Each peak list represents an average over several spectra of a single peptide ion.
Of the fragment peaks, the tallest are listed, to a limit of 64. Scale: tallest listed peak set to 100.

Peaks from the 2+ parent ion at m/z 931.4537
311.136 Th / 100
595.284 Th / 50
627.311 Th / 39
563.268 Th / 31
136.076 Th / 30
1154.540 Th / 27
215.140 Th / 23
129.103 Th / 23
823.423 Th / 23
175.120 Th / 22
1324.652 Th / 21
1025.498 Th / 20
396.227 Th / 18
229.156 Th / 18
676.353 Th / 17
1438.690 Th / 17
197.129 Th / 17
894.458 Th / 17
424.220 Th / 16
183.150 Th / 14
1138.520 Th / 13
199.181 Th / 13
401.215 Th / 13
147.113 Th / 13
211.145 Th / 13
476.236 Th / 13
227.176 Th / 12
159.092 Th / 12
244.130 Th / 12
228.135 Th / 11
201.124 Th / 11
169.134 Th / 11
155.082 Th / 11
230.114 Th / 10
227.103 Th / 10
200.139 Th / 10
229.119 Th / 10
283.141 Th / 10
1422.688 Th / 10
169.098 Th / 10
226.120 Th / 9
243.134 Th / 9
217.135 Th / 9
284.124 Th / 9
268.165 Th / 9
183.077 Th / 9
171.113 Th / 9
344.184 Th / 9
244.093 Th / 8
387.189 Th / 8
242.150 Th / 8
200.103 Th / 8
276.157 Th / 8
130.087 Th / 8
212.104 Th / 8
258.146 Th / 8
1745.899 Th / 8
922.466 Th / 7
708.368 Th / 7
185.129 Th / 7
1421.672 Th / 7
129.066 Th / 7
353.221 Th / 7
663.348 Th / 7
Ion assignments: 147.113: y1 +K | 276.157: y2 +E | 476.236: y4 +AE | 563.268: y5 +S | 676.353: y6 +L | 823.423: y7 +F | 894.458: y8 +A | 1025.498: y9 +M | 1154.540: y10 +E | 1324.652: y12 +GL | 1438.690: y13 +N | 183.077: b2 +Q[-17.0265]A | 311.136: b3 +Q | 424.220: b4 +I | 595.284: b6 +NG | 708.368: b7 +L | 129.103: y1-H2O | 130.087: y1-NH3 | 258.146: y2-H2O | 387.189: y3-H2O | 1421.672: y13-NH3 | 155.082: a2 | 283.141: a3 | 396.227: a4 | 171.113: int(GL) | 200.103: int(AQ) | 200.139: int(IN-CO) | 201.124: int(LS) | 215.140: int(LE-CO) | 228.135: int(IN) | 242.150: int(QI) | 243.134: int(LE) | 1422.688: y13-NH3 isotope
Peptide call: Q[-17.0265]AQINGLEMAFLSAEEK, probability 99%
Modifications: cyclisation to pyroglutamate on Q1
Chemical formula: C81H128N20O28S
Monoisotopic mass: 1860.8928 Da
Matched intensity: 60%
Cleavages seen: 14 of 16
Source protein: Adenosine deaminase (add, P22333)
Residues whose order the peaks leave open: Q1-A2, A14-E15

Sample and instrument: The material is from Escherichia coli. Ion dissociation was performed by HCD.